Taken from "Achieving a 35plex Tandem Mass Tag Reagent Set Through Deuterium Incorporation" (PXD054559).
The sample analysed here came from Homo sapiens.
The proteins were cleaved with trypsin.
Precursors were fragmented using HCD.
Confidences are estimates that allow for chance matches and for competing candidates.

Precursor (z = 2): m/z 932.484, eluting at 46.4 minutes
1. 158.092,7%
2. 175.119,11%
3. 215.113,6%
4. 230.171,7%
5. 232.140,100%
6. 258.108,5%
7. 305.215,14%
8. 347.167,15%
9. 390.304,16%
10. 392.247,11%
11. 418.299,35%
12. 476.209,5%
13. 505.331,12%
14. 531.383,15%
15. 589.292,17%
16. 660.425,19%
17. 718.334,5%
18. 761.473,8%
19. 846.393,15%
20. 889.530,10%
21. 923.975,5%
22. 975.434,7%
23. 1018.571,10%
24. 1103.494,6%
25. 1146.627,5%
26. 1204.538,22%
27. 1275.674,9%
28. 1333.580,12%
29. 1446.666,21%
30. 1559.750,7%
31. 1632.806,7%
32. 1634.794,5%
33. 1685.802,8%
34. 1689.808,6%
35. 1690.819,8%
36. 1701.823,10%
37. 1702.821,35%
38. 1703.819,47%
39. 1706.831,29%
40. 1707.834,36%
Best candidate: (+304.21)-LLETQEQEIEDGR (near certain)
Molecular formula: C72[13C]7H131N19[15N]2O30
Backbone bonds with an ion: 12 of 12
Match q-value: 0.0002
Protein match: Kinesin-like protein KIF15 (KIF15, Q9NS87)
Measured neutral mass: 1862.953 Da
Annotated peaks: 175.12 (y1 +R); 232.14 (y2 +G); 347.17 (y3 +D); 476.21 (y4 +E); 589.29 (y5 +I); 718.33 (y6 +E); 846.39 (y7 +Q); 975.43 (y8 +E); 1103.49 (y9 +Q); 1204.54 (y10 +T); 1333.58 (y11 +E); 1446.67 (y12 +L); 418.30 (b1 +(+304.21)-L); 531.38 (b2 +L); 660.43 (b3 +E); 761.47 (b4 +T); 889.53 (b5 +Q); 1018.57 (b6 +E); 1146.63 (b7 +Q); 1275.67 (b8 +E); 158.09 (y1-NH3); 215.11 (y2-NH3); 390.30 (a1); 923.98 (p-NH3 2+); 258.11 (internal-QE); 305.22 (intact tag)